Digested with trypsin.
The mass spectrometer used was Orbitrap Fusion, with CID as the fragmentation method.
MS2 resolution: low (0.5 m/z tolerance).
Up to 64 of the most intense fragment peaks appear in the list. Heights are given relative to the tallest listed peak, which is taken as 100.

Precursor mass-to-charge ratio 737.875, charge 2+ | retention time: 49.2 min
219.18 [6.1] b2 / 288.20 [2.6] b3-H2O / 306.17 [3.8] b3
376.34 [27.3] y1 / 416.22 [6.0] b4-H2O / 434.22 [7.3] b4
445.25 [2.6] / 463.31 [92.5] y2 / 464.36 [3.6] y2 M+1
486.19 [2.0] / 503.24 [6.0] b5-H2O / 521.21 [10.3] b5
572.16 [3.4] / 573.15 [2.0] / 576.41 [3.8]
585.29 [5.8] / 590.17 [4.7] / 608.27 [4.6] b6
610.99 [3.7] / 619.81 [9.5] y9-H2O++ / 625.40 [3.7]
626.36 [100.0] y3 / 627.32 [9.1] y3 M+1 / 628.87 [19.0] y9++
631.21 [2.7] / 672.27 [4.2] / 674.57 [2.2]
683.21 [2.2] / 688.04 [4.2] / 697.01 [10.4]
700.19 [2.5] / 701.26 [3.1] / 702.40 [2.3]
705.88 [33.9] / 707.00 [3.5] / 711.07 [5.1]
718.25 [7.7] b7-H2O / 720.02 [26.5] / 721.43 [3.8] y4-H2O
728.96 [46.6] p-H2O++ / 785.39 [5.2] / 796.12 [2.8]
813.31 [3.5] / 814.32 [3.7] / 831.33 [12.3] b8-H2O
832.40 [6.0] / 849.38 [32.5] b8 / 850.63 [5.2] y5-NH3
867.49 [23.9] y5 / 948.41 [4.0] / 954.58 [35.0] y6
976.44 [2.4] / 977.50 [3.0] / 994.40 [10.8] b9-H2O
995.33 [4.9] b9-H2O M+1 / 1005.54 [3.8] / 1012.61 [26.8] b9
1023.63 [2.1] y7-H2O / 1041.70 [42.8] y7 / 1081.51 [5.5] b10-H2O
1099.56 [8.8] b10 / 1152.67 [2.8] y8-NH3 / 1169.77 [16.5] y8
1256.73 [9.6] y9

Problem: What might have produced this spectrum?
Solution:
  M(+15.99)ASQSSQLYSK(+229.16)	0.99

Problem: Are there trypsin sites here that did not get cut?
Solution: No.

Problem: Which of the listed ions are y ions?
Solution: y1, y2, y3, y5, y6, y7, y8 and y9.

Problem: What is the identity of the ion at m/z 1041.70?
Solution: mz=1041.70; ion=y7; description=the last 7 residues (SSQLYSK), charge 1+